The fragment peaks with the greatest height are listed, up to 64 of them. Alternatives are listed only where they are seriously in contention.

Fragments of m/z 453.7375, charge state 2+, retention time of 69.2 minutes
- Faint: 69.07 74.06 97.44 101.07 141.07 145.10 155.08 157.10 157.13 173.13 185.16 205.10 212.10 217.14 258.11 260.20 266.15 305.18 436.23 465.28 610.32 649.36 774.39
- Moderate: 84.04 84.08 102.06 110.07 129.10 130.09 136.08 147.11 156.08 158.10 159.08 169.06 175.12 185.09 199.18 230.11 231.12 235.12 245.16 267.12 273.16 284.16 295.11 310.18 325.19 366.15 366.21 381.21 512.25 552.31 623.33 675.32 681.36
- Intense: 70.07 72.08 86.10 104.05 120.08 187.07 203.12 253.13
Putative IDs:
1. [Acetyl]-SGAPSVLPH [highly likely, 85%]
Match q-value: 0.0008
Protein: Calcium/calmodulin-dependent protein kinase type II subunit alpha (Camk2a, P11798)
Protein positions: 470-478
Organism: Mus musculus
Precursor neutral mass: 905.460 Da
Annotation: 156.08 = y1, 253.13 = y2, 366.21 = y3, 465.28 = y4, 552.31 = y5, 649.36 = y6, 325.19 = y6(2+), 187.07 = b2, 258.11 = b3, 235.12 = y2-H2O, 169.06 = b2-H2O, 102.06 = a1, 159.08 = a2, 230.11 = a3, 157.10 = int(PS-CO), 185.09 = int(PS), 266.15 = int(PSV-H2O), 284.16 = int(PSV), 70.07 = imm. P, 72.08 = imm. V, 86.10 = imm. L/I, 110.07 = imm. H

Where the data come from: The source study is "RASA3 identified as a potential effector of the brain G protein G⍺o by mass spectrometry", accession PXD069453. Organism(s): Mus musculus. Conditions of this sample: material: whole brain lysate immunoprecipitate; treatment: control IgG IP; extract: gel plug in-gel tryptic digest. The peptides result from digestion with trypsin. Instrument used: Q Exactive Plus.